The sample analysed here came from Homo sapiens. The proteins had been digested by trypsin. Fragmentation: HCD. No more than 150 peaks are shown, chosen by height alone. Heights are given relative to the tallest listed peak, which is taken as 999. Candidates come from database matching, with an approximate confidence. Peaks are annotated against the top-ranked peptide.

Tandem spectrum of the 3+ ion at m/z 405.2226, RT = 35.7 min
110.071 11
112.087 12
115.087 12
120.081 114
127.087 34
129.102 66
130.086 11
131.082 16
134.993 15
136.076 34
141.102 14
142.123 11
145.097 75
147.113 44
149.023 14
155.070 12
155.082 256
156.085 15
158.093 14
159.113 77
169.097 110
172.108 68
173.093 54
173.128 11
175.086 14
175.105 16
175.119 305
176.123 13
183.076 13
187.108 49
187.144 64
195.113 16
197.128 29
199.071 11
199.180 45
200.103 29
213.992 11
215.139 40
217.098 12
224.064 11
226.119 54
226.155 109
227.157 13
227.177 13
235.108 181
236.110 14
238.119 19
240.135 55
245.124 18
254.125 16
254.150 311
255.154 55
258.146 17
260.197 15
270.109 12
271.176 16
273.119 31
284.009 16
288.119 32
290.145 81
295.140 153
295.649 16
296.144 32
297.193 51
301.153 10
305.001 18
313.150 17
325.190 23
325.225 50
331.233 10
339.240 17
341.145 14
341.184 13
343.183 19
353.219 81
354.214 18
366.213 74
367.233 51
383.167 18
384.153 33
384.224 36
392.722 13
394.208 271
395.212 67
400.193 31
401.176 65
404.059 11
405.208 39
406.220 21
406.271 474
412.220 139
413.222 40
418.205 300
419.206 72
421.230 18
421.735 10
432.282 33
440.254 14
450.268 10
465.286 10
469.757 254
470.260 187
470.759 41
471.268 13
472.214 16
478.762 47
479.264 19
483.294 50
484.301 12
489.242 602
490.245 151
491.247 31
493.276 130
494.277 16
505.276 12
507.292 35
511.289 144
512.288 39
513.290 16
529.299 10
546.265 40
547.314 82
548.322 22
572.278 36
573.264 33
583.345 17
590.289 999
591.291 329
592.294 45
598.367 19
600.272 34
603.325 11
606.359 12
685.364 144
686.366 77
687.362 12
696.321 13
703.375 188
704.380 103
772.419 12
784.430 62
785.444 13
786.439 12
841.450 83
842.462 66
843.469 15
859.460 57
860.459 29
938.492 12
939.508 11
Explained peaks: 175.119 [y1 +R] | 290.145 [y2 +D] | 418.205 [y3 +Q] | 489.242 [y4 +A] | 245.124 [y4²⁺] | 590.289 [y5 +T] | 295.649 [y5²⁺] | 703.375 [y6 +L] | 859.460 [y8 +GV] | 478.762 [y9²⁺ +P] | 187.108 [b2 +VS] | 258.146 [b3 +A] | 412.220 [b5 +PG] | 511.289 [b6 +V] | 158.093 [y1-NH3] | 273.119 [y2-NH3] | 400.193 [y3-H2O] | 401.176 [y3-NH3] | 472.214 [y4-NH3] | 572.278 [y5-H2O] | 573.264 [y5-NH3] | 685.364 [y6-H2O] | 343.183 [y6-H2O²⁺] | 784.430 [y7-H2O] | 392.722 [y7-H2O²⁺] | 841.450 [y8-H2O] | 421.230 [y8-H2O²⁺] | 469.757 [y9-H2O²⁺] | 505.276 [y10-H2O²⁺] | 169.097 [b2-H2O] | 240.135 [b3-H2O] | 394.208 [b5-H2O] | 493.276 [b6-H2O] | 606.359 [b7-H2O] | 159.113 [a2] | 384.224 [a5] | 483.294 [a6] | 127.087 [internal PG-CO] | 145.097 [internal TA-CO] | 155.082 [internal PG] | 172.108 [internal AQ-CO] | 173.093 [internal TA] | 187.144 [internal LT-CO] | 197.128 [internal LT-H2O] | 200.103 [internal AQ] | 215.139 [internal LT] | 226.119 [internal APG] | 254.150 [internal PGV] | 301.153 [internal TAQ] | 313.150 [internal SAPG] | 325.190 [internal APGV] | 367.233 [internal PGVL] | 112.087 [immonium R-NH3] | 156.085 [internal PG+i] | 176.123 [y1+i] | 255.154 [internal PGV+i] | 395.212 [b5-H2O+i] | 413.222 [b5+i] | 419.206 [y3+i] | 421.735 [y8-H2O²⁺+i] | 470.260 [y9-H2O²⁺+i] | 470.759 [y9-H2O²⁺+2i] | 479.264 [y9²⁺+i] | 484.301 [a6+i] | 490.245 [y4+i] | 491.247 [y4+2i] | 494.277 [b6-H2O+i] | 512.288 [b6+i] | 513.290 [b6+2i] | 591.291 [y5+i] | 592.294 [y5+2i] | 686.366 [y6-H2O+i] | 704.380 [y6+i] | 860.459 [y8+i]
Match: VSAPGVLTAQDR, 99%
Modified residues: none; Formula: C51H88N16O18; Theoretical neutral mass: 1212.6463 Da; Error: -0.2 ppm; Residues whose order the peaks leave open: V1-S2